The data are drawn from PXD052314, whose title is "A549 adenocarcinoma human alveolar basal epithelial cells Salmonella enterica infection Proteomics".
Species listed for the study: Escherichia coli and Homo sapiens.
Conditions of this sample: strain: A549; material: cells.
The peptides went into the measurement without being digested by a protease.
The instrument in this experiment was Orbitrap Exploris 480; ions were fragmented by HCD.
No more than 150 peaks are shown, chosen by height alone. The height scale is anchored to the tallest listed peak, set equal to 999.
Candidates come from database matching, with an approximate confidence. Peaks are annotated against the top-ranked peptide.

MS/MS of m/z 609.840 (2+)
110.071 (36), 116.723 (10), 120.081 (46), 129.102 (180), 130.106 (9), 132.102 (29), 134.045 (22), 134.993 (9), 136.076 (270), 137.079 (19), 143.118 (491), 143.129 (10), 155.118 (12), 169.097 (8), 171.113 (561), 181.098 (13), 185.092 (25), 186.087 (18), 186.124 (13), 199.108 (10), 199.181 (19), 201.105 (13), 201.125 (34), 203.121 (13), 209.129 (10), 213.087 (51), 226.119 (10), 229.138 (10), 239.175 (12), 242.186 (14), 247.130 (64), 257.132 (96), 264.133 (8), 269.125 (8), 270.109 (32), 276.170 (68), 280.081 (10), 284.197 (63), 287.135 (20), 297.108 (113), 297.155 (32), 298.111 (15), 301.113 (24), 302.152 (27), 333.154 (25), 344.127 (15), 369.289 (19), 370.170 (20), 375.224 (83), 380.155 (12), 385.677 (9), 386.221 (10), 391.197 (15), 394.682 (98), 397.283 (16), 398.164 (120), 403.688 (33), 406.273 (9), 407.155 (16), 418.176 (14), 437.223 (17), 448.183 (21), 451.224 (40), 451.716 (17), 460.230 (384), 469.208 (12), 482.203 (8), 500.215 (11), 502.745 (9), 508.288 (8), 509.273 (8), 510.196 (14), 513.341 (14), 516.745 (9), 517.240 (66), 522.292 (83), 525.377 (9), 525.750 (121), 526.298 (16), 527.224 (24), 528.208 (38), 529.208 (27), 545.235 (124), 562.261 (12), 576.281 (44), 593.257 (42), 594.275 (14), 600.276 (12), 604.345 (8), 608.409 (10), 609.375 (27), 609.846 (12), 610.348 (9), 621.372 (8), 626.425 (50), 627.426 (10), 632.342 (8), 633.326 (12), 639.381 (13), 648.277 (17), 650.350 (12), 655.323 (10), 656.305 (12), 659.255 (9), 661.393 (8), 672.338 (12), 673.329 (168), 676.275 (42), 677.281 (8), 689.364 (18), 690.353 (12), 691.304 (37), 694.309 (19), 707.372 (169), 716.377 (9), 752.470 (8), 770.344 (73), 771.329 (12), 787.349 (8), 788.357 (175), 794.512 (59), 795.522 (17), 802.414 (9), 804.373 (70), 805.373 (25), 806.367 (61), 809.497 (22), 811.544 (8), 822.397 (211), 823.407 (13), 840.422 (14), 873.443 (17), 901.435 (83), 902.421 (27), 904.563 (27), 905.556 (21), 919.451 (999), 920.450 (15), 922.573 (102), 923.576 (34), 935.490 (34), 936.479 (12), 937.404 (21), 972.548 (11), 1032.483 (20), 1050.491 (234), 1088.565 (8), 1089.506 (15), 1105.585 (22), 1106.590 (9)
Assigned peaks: {"134.045": "y1 +D", "297.108": "y2 +Y", "593.257": "y5 +PAQ", "694.309": "y6 +T", "822.397": "y7 +K", "935.490": "y8 +L", "1105.585": "y10 +GL", "171.113": "b2 +LG", "284.197": "b3 +L", "397.283": "b4 +L", "525.377": "b5 +K", "626.425": "b6 +T", "794.512": "b8 +PA", "922.573": "b9 +Q", "407.155": "y3-H2O", "1088.565": "y10-NH3", "904.563": "b9-H2O", "143.118": "a2", "369.289": "a4", "297.155": "int PAQ", "136.076": "imm. Y", "137.079": "imm. Y M+1", "298.111": "y2 M+1", "627.426": "b6 M+1", "795.522": "b8 M+1", "823.407": "y7 M+1", "923.576": "b9 M+1", "1106.590": "y10 M+1"}
Top hit: LGLLKTPAQYD [secure, 99%]
Modified residues: none | Molecular formula: C56H91N13O17 | Calculated mass: 1217.6656 Da | Matched intensity: 31% | Cleavages seen: 9 of 10 | Order not fixed by the main ion series: P7-A8
Probably co-isolated: AVMPDGQFKDI, 2+, precursor 610.80. Ions: y1 132.102, y2 247.130, b3 302.152, y3 375.224, y4 522.292, y5 650.350, y6 707.372, y8 919.451, y9 1050.491, b10 1089.506